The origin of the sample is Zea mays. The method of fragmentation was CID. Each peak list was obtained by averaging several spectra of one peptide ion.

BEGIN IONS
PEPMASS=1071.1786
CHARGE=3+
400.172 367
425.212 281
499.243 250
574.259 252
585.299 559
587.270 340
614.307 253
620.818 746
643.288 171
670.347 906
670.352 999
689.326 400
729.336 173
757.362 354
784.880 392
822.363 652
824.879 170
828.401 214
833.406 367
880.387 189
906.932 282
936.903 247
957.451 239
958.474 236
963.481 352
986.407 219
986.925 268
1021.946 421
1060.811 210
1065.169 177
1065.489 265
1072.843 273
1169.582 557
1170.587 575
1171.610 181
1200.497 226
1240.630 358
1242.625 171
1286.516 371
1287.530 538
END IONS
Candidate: VALQSDDVELVAVNDPFISTDYMTYMFK - fairly high, 90%
Modified residues: none | Chemical formula: C145H219N31O47S2 | Calculated monoisotopic mass: 3210.5141 Da | Intensity explained: 48% | Bonds covered: 11 of 27 | Protein match: Glyceraldehyde-3-phosphate dehydrogenase 3, cytosolic (GAPC3, Q43247) | Residues: 21-48 | Protein's organism: Zea mays
Fragment ions: 425.212 y3 | 689.326 y5 | 1286.516 y10 | 822.363 y13^2 | 936.903 y15^2 | 986.407 y16^2 | 1021.946 y17^2 | 614.307 b6 | 729.336 b7 | 828.401 b8 | 957.451 b9 | 1169.582 b11 | 1240.630 b12 | 1065.169 precursor-H2O^3 | 1065.489 precursor-NH3^3 | 400.172 int(AVND) | 986.925 y16^2 M+1 | 1170.587 b11 M+1 | 1171.610 b11 M+2 | 1287.530 y10 M+1